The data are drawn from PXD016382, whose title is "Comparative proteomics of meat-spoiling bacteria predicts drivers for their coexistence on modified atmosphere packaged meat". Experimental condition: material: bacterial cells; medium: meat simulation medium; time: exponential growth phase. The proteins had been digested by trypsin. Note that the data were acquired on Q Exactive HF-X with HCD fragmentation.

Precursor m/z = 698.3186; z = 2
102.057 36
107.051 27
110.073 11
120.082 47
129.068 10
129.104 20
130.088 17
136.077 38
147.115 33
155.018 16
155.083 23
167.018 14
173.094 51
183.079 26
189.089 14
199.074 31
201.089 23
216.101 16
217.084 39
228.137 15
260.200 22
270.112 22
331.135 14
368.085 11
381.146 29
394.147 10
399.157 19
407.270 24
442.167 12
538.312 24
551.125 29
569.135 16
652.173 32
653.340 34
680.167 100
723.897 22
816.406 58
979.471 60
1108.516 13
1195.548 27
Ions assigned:
- 147.115: y1 +K
- 260.200: y2 +L
- 407.270: y3 +F
- 538.312: y4 +M
- 653.340: y5 +D
- 816.406: y6 +Y
- 979.471: y7 +Y
- 1108.516: y8 +E
- 1195.548: y9 +S
- 201.089: b2 +EA
- 129.104: y1-H2O
- 130.088: y1-NH3
- 183.079: b2-H2O
- 270.112: b3-H2O
- 399.157: b4-H2O
- 102.057: a1
- 173.094: a2
- 189.089: int(SE-CO)
- 199.074: int(SE-H2O)
- 217.084: int(SE)
- 394.147: int(DMF)
- 442.167: int(YYD)
- 120.082: imm. F
- 136.077: imm. Y
Match: EASEYYDMFLK
Match confidence: 99%
Elemental formula: C64H90N12O21S | Monoisotopic mass: 1394.6064 Da | Precursor error: +11.6 ppm | Matched intensity: 65% | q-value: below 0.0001 | Residues the ladder does not order: E1-A2